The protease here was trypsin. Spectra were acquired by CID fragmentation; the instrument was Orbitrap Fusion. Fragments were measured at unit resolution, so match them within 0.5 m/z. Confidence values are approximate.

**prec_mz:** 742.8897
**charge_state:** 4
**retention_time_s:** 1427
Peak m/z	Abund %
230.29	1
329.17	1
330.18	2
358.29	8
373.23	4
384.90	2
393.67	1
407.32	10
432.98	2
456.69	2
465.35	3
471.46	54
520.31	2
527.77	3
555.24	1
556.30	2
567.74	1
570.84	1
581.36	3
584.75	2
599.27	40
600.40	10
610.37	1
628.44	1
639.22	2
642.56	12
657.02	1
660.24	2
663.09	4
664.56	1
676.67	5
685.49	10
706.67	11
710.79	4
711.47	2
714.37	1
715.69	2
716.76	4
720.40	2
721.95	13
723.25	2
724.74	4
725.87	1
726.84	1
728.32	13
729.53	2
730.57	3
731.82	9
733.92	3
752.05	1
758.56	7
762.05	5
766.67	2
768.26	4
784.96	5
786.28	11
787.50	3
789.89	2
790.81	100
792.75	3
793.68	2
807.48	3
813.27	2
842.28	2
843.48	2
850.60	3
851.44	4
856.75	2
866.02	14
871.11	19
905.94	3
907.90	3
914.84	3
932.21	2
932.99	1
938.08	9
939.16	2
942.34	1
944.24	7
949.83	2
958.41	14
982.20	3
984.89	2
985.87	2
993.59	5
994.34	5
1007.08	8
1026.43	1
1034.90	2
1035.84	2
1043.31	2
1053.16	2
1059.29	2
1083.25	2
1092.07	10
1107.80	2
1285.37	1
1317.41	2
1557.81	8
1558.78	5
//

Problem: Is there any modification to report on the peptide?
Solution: Yes, the peptide bears a TMT 6/10/11-plex tag on the N-terminus and a TMT 6/10/11-plex tag on K14.

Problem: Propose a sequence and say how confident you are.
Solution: [TMT6plex]-QPTETPVASQSSDK[TMT6plex]PSRDPETPR (prob. 99%)

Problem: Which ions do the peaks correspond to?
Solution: b18^3 at 790.81; y5 at 599.27; y22^3 at 871.11; b14^2 or y15^2 at 958.41; b12^2 at 721.95; y10^2 at 706.67; b5 at 786.28; b4 at 685.49; y5 13C at 600.40; y18^2 at 1092.07; b1 at 358.29; b13 at 1557.81; y16^2 at 994.34; b13 13C at 1558.78; y3 at 373.23; y12^2 at 807.48; y5-H2O at 581.36; b3 at 556.30

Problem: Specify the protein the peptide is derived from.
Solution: Cell division cycle-associated protein 3 (CDCA3, Q99618), residues 157 to 179.

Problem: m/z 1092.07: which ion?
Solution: The ion at m/z 1092.07 is y18^2, corresponding to the last 18 residues (PVASQSSDKPSRDPETPR), charge 2+.